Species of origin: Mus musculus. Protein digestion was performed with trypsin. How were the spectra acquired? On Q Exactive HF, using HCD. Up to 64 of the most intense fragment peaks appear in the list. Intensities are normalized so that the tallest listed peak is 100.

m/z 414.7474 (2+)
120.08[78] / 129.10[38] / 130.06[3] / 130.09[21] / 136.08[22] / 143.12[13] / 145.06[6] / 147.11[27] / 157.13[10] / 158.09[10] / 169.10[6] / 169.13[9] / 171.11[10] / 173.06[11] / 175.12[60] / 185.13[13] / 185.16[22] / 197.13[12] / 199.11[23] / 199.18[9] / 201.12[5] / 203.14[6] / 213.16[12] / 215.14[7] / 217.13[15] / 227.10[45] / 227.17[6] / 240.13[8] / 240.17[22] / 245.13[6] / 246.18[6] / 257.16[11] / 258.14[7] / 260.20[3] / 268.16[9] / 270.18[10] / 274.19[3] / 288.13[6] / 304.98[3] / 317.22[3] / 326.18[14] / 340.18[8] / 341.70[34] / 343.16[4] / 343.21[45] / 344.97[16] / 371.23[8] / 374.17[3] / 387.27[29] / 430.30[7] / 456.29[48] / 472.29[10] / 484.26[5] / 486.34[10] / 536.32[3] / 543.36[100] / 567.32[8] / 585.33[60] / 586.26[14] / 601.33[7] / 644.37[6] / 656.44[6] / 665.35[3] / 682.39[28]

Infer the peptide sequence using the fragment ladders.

Neutral precursor mass: 827.480 Da, from m/z 414.7474 at charge 2+.

y ions in order from the C-terminus, measured from water plus a proton (19.018):
y1 175.12: +156.10 = R
y2 274.19: +99.07 = V
y3 387.27: +113.08 = L/I
y 543.36: +156.09 = maybe R, or G + V; order not shown
y 656.44: +113.08 = L/I
Mass difference, last y ion to MH+: 172.05 = maybe D + G; order not shown

b ladder, starting at 1.007 for a proton, read from the N-terminus:
b2 173.06: +172.05 = maybe D + G; order not shown
b4 343.16: +170.10 = maybe A + V, or G + L/I; order not shown

Between the cleavages of b 343.16 and y 543.36, by the precursor mass: 57.03 = G
Between the cleavages of b 343.16 and y 387.27, by the precursor mass: 99.06 = V

What the steps support is [172.05]LGVLVR; they leave the rest open. Each L may be isoleucine.

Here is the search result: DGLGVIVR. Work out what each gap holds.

172.05 = DG (calculated 172.048)
The peptide's calculated mass is 827.487 Da.

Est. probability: 99%
Assignments: 145.06 a2 | 158.09 y1-NH3 | 173.06 b2 | 175.12 y1 | 257.16 y2-NH3 | 258.14 a3 | 270.18 int. LGV | 274.19 y2 | 343.16 b4 | 387.27 y3 | 543.36 y5 | 656.44 y6